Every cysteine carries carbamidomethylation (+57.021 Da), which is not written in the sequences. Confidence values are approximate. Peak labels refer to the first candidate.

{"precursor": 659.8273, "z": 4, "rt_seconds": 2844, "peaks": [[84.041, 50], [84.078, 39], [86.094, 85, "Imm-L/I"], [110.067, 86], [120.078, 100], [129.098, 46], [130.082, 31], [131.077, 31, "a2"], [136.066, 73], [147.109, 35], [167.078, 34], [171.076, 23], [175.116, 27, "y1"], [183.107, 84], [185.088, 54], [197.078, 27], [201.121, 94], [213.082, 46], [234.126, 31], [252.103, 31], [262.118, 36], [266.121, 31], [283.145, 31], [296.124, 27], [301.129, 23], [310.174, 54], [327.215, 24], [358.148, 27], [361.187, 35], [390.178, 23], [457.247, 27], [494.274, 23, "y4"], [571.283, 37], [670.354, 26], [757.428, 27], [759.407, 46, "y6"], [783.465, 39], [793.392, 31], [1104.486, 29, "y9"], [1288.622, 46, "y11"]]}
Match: SALPDTSLQAVHQALDDDHQTFAR
Probability: 0.60
Precursor neutral mass: 2635.280 Da

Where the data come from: Protease used: trypsin.